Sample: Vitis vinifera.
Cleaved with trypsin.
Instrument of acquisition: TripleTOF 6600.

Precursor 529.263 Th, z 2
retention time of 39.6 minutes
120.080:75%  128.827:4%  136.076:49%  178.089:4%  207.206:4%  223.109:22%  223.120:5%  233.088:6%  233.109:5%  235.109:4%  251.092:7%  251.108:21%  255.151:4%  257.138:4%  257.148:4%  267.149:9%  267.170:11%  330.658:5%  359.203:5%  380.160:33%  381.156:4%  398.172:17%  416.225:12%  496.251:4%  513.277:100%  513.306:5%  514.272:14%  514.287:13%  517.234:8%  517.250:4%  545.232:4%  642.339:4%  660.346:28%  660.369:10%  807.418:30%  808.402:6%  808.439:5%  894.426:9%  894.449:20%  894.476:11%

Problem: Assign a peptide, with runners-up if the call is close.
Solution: YSFFPGSPR (prob. 90%)

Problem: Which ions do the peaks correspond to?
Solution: 513.28 is y5, 120.08 is Imm-F, 136.08 is Imm-Y, 380.16 is b3-18, 807.42 is y7, 660.35 is y6, 223.11 is a2, 251.11 is b2, 894.45 is y8, 398.17 is b3, 514.27 is y5 isotope, 514.29 is y5 isotope, 416.23 is y4, 233.09 is b2-18, 359.20 is y3, 235.11 is SF internal, 255.15 is y2-17, 257.14 is y5^2, 496.25 is y5-17, 517.25 is a4, 545.23 is b4, 642.34 is y6-18

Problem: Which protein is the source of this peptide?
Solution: Peptidase metallopeptidase domain-containing protein (VitviT2T_022510, A0ABY9DBH2), residues 174 to 182 (shared; other genes: 3).

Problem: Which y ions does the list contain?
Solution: y3, y4, y5, y6, y7 and y8.